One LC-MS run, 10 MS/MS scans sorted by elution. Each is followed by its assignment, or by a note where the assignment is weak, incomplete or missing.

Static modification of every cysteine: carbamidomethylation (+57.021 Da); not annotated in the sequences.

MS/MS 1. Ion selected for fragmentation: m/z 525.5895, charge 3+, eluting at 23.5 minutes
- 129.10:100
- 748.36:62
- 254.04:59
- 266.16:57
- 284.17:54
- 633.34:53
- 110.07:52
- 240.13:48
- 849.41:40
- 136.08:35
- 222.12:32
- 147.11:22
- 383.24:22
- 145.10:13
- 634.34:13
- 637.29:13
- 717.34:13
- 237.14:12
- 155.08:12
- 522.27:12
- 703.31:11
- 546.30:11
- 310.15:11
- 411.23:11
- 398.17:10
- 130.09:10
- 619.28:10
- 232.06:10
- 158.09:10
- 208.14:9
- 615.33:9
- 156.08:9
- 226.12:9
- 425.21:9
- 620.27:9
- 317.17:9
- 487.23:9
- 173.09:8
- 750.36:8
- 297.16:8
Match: EKGPQNATDSYVHK isolated at M+1
Probability: 0.60
Alternative assignments: EKGPQN(deam)ATDSYVHK (confidence 0.25); EKGPQ(deam)NATDSYVHK (confidence 0.05)
Protein: Pleiotropic regulator 1 (PLRG1, O43660)
Residues: 67-80
Peaks accounted for (top candidate):
129.10	y1-H2O
748.36	y6
266.16	y2-H2O
284.17	y2
633.34	y5
110.07	H immonium
240.13	b2-H2O
849.41	y7
136.08	Y immonium
147.11	y1
383.24	y3
145.10	internal AT-CO
637.29	b6-NH3
237.14	internal VH
155.08	internal GP
522.27	b5-H2O
546.30	y4
411.23	internal KGPQ
130.09	y1-NH3
615.33	y5-H2O
226.12	internal PQ
425.21	y7 2+
317.17	y5 2+
487.23	internal SYVH
173.09	internal AT
297.16	b3-H2O

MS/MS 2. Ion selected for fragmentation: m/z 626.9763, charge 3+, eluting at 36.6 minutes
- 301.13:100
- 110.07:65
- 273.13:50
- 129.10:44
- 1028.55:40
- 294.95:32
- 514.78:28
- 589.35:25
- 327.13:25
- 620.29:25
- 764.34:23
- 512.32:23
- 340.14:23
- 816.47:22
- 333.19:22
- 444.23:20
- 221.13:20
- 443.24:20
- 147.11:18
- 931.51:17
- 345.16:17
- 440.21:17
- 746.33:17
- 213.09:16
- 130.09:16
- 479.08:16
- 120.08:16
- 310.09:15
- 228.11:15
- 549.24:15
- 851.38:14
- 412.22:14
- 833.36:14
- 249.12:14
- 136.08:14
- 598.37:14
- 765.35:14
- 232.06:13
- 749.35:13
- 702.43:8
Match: HYTFASGSPDNIKQWK
Probability: 0.99
Mods: none
Protein: Pleiotropic regulator 1 (PLRG1, O43660)
Residues: 384-399
Peaks accounted for:
301.13	b2
110.07	H immonium
273.13	a2
129.10	y1-H2O
1028.55	y8
514.78	y8 2+
589.35	y4
327.13	internal PDN
620.29	b5
764.34	b7
816.47	y6
333.19	y2
444.23	y3-NH3
221.13	internal TF-CO
443.24	y3-H2O
147.11	y1
931.51	y7
345.16	b6-H2O 2+
440.21	internal PDNI
746.33	b7-H2O
213.09	internal PD
130.09	y1-NH3
120.08	F immonium
549.24	b4
851.38	b8
833.36	b8-H2O
249.12	internal TF
136.08	Y immonium
765.35	b14-NH3 2+
702.43	y5

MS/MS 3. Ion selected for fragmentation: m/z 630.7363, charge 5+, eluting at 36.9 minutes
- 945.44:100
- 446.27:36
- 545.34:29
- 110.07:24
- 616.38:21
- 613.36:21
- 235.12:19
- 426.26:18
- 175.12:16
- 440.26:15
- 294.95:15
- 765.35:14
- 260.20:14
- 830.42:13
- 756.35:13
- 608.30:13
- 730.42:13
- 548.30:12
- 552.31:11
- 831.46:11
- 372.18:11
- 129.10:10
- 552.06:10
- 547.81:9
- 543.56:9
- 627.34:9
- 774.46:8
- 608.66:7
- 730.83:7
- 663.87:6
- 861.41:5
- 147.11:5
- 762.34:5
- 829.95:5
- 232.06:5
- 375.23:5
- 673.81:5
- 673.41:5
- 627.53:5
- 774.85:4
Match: DSTARIWDVRTKASVHTLSGHTNAVATVR
Probability: 0.90
Mods: none
Protein: Pleiotropic regulator 1 (PLRG1, O43660)
Residues: 309-337
Peaks accounted for:
945.44	b8
446.27	y4
545.34	y5
110.07	H immonium
616.38	y6
175.12	y1
830.42	b7
730.42	y7
627.34	precursor-NH3 5+
608.66	b16 3+
663.87	y13 2+
375.23	y3
627.53	precursor-NH3 5+ isotope

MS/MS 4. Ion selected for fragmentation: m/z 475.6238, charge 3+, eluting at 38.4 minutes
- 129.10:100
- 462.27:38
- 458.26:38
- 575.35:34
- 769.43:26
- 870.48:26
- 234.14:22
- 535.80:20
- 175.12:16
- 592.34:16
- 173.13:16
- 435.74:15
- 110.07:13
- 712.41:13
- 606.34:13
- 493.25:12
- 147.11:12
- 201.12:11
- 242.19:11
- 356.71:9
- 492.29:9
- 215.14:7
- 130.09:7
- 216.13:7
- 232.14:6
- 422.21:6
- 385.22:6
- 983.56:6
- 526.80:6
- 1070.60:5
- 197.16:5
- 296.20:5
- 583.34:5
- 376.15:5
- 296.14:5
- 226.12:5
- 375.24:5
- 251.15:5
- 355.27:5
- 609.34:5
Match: LKLSLTGHISTVR
Probability: 0.99
Mods: none
Protein: Pleiotropic regulator 1 (PLRG1, O43660)
Residues: 238-250
Peaks accounted for:
462.27	y4
575.35	y5
769.43	y7
870.48	y8
535.80	y10 2+
175.12	y1
592.34	y11 2+
173.13	internal LS-CO
435.74	y8 2+
110.07	H immonium
712.41	y6
201.12	internal LS
242.19	b2
356.71	y6 2+
492.29	y9 2+
215.14	internal LT
385.22	y7 2+
983.56	y9
526.80	y10-H2O 2+
1070.60	y10
583.34	y11-H2O 2+
296.14	internal TGH
375.24	y3
251.15	internal HI
355.27	b3

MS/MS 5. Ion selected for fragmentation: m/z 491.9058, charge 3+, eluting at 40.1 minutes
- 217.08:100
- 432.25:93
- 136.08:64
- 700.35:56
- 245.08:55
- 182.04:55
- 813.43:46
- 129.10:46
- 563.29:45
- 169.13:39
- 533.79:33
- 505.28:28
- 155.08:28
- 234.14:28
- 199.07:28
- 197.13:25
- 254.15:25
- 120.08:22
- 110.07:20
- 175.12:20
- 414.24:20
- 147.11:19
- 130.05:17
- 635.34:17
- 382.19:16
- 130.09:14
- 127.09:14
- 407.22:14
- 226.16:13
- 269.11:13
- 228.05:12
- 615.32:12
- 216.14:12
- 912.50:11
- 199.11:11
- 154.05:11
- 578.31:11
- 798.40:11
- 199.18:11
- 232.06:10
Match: N(deam)EYGPVLHMPTSK
Probability: 0.99
Mods: deamidation on N1
Protein: Pleiotropic regulator 1 (PLRG1, O43660)
Residues: 50-62
Peaks accounted for:
217.08	a2
432.25	y4
136.08	Y immonium
700.35	y6
245.08	b2
813.43	y7
129.10	y1-H2O
563.29	y5
169.13	internal PV-CO
533.79	y10 2+
505.28	y9 2+
155.08	internal GP
234.14	y2
197.13	internal PV
254.15	internal GPV
110.07	H immonium
414.24	y4-H2O
147.11	y1
382.19	internal LHM
130.09	y1-NH3
127.09	internal GP-CO
407.22	y7 2+
269.11	internal HM
228.05	b2-NH3
615.32	y11 2+
216.14	y2-H2O
912.50	y8
199.11	internal PT
578.31	internal PVLHM

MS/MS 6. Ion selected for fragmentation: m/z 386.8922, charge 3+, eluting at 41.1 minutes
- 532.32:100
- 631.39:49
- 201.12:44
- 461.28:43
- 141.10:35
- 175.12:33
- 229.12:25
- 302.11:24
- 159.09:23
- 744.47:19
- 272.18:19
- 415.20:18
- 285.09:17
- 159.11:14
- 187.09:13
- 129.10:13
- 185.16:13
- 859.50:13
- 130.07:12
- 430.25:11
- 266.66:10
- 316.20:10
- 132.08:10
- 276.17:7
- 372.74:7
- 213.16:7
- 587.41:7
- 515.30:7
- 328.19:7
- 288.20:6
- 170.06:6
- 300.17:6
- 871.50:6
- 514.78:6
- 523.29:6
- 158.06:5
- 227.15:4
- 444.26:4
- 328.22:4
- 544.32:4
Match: LWDLVAGKTR
Probability: 0.99
Mods: none
Protein: Pleiotropic regulator 1 (PLRG1, O43660)
Residues: 356-365
Peaks accounted for:
532.32	y5
631.39	y6
201.12	internal DL-CO
461.28	y4
175.12	y1
229.12	internal DL
302.11	internal WD
159.09	W immonium
744.47	y7
272.18	a2
415.20	b3
185.16	internal LV-CO
859.50	y8
430.25	y8 2+
266.66	y5 2+
316.20	y6 2+
276.17	y2
372.74	y7 2+
213.16	internal LV
515.30	y5-NH3
328.19	internal DLV
300.17	b2
514.78	y9-NH3 2+
523.29	y9 2+
444.26	y4-NH3

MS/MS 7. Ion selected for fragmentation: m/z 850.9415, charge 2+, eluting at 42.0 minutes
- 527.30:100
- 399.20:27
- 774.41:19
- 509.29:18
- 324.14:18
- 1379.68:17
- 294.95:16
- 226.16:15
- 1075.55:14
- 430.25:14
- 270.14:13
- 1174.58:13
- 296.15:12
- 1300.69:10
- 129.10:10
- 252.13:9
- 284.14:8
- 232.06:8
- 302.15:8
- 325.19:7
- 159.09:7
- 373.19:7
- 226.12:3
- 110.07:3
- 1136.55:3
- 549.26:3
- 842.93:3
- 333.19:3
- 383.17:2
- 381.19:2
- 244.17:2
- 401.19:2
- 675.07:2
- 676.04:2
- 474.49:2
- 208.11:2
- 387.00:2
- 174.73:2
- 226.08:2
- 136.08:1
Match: APTMPKPQWHPPWK
Probability: 0.90
Mods: none
Protein: Pleiotropic regulator 1 (PLRG1, O43660)
Residues: 182-195
Peaks accounted for:
527.30	y4
774.41	internal PKPQWH
509.29	y4-H2O
324.14	internal WH
226.16	internal PK
1075.55	y8
430.25	y3
270.14	b3
1174.58	b10
296.15	internal WH-CO
1300.69	y10
129.10	y1-H2O
252.13	b3-H2O
284.14	internal PW
159.09	W immonium
373.19	a4
226.12	internal PQ
110.07	H immonium
549.26	internal PQWH
333.19	y2
383.17	b4-H2O
381.19	internal PPW
401.19	b4

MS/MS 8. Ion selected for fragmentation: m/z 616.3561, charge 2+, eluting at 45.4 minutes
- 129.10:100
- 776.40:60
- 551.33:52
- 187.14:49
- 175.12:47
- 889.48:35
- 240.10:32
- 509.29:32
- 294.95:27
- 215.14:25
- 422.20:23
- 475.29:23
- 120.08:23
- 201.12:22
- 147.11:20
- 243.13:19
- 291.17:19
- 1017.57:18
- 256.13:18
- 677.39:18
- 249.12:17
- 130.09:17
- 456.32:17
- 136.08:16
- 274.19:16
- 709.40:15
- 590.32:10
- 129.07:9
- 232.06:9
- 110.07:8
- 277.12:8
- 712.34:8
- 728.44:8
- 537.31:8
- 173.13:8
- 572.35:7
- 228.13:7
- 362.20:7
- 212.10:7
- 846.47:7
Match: TIKIWDLASGK
Probability: 0.99
Mods: none
Protein: Pleiotropic regulator 1 (PLRG1, O43660)
Residues: 227-237
Peaks accounted for:
129.10	y1-H2O
776.40	y7
187.14	a2
889.48	y8
509.29	y9 2+
215.14	b2
475.29	y5
147.11	y1
291.17	y3
1017.57	y9
130.09	y1-NH3
456.32	b4
590.32	y6
362.20	y4

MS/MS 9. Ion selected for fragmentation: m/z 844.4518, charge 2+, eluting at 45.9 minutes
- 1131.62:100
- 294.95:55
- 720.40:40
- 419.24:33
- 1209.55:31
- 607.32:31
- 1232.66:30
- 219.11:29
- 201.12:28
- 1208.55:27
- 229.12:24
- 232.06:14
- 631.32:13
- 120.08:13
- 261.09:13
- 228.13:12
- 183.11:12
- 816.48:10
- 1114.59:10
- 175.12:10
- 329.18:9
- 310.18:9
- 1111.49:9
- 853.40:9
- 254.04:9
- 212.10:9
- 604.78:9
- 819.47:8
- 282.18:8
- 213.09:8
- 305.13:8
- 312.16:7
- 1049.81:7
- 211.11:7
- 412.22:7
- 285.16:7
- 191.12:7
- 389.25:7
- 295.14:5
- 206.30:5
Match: Q(deam)VVQTPNTVLSTPFR
Probability: 0.95
Alternative assignments: QVVQ(deam)TPNTVLSTPFR (confidence 0.05)
Mods: deamidation on Q1
Protein: Cell division cycle 5-like protein (CDC5L, Q99459)
Residues: 400-414
Peaks accounted for (top candidate):
1131.62	y10
720.40	y6
419.24	y3
607.32	y5
1232.66	y11
201.12	a2
229.12	b2
120.08	F immonium
228.13	internal VQ
1114.59	y10-NH3
175.12	y1
329.18	internal VQT
310.18	b3-H2O
212.10	internal PN
819.47	y7
211.11	b2-H2O
412.22	internal PNTV

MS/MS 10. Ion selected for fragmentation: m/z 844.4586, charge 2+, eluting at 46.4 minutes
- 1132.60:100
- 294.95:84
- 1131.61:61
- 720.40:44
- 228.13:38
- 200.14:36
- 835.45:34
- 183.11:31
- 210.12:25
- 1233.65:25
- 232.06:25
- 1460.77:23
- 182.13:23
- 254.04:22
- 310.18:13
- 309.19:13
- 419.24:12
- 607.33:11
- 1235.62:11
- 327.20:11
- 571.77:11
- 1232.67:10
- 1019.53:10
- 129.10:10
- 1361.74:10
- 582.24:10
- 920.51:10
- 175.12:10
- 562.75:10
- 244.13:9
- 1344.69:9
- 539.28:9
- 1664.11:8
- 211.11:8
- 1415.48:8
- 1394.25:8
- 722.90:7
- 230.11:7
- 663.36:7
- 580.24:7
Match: QVVQTPN(deam)TVLSTPFR
Probability: 0.85
Mods: deamidation on N7
Protein: Cell division cycle 5-like protein (CDC5L, Q99459)
Residues: 400-414
Peaks accounted for:
1132.60	y10
720.40	y6
228.13	b2
200.14	a2
835.45	precursor-H2O 2+
210.12	b2-H2O
1233.65	y11
1460.77	y13
310.18	b3-NH3
309.19	b3-H2O
419.24	y3
607.33	y5
327.20	b3
920.51	y8
175.12	y1
1344.69	y12-NH3
539.28	b5-NH3
211.11	b2-NH3
230.11	internal QT

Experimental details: In terms of species, the sample is from Homo sapiens. Digestion: trypsin. Peptides were fragmented with HCD.